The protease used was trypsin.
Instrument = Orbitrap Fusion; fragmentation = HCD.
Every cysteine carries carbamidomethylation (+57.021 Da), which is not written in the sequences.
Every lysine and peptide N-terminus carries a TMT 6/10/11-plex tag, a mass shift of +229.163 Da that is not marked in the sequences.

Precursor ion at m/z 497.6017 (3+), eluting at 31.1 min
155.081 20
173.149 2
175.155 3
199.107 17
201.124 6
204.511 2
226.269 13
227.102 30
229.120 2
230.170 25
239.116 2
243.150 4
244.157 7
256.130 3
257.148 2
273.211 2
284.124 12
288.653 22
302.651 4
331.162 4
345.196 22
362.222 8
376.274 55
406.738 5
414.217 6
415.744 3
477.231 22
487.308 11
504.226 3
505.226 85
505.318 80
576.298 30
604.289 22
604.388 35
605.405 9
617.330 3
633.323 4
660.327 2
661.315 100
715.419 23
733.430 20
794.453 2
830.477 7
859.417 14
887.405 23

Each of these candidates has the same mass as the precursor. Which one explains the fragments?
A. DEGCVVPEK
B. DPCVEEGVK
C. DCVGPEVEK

DCVGPEVEK, option C. The number of matched b and y ions is 3 for A, 2 for B and 11 for C.

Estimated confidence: 0.99
Marked peaks: 155.08 -> internal GP | 199.11 -> internal PE-CO | 201.12 -> internal EV-CO | 227.10 -> internal PE | 229.12 -> internal EV | 230.17 -> cleaved tag | 244.16 -> y2-H2O^2 | 284.12 -> internal GPE | 345.20 -> b1 | 376.27 -> y1 | 406.74 -> y5-H2O^2 | 415.74 -> y5^2 | 477.23 -> a2 | 487.31 -> y2-H2O | 505.23 -> b2 | 505.32 -> y2 | 576.30 -> a3 | 604.29 -> b3 | 604.39 -> y3 | 633.32 -> a4 | 661.32 -> b4 | 715.42 -> y4-H2O | 733.43 -> y4 | 830.48 -> y5 | 859.42 -> a6 | 887.41 -> b6